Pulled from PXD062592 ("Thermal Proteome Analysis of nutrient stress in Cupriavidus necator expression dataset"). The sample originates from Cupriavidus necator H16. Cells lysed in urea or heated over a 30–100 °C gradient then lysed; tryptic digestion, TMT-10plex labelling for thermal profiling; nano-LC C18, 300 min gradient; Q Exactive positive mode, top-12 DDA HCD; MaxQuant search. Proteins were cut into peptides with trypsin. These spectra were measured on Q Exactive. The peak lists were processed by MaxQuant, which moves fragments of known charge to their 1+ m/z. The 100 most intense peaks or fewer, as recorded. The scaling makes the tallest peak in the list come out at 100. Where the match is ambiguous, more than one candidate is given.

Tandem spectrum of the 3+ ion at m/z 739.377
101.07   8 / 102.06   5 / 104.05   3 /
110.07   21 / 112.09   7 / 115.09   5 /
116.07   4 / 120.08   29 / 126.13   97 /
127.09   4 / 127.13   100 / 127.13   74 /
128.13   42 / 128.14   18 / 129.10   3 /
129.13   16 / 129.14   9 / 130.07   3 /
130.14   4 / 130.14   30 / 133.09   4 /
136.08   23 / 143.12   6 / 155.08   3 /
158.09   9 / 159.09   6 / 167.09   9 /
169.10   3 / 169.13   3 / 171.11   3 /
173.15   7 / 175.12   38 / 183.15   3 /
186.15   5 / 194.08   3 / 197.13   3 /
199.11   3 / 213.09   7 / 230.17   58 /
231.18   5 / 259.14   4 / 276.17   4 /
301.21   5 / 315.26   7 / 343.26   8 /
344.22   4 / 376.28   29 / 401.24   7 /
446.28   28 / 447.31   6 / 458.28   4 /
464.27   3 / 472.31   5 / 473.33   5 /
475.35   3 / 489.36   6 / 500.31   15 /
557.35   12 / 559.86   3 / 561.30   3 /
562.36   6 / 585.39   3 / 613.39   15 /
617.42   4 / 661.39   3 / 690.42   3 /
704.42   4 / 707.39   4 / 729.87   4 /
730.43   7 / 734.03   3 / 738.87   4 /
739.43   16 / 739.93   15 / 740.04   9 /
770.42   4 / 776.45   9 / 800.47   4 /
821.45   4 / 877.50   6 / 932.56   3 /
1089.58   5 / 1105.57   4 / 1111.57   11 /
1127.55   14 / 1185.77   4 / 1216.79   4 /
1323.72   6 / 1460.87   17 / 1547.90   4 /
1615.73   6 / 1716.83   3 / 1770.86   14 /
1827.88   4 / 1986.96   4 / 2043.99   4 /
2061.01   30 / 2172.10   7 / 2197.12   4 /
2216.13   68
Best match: (+229.16)-NGVIYTPDLASC(+57.02)LDGITR + a sodium ion in place of a proton (+21.982 Da) (site open), 0.90
Source protein: Branched-chain-amino-acid aminotransferase (ilvE, Q0KE61)
Position in protein: 205-222
Taxon: Cupriavidus necator
Observed mass: 2215.109 Da
Peaks accounted for: 112.09 is imm R-NH3; 126.13 is reporter; 127.13 is reporter; 127.13 is reporter; 128.13 is reporter; 128.14 is reporter; 129.13 is reporter; 129.14 is reporter; 130.14 is reporter; 130.14 is reporter; 136.08 is imm Y; 158.09 is y1-NH3; 175.12 is y1; 230.17 is cleaved tag; 231.18 is cleaved tag isotope; 259.14 is y2-NH3; 276.17 is y2; 344.22 is b1; 401.24 is b2; 446.28 is y4; 472.31 is a3; 500.31 is b3; 561.30 is y5; 613.39 is b4; 776.45 is b5; 877.50 is b6; 1105.57 is y10; 1111.57 is b8; 1716.83 is y15; 1770.86 is b14; 1827.88 is b15; 2216.13 is prec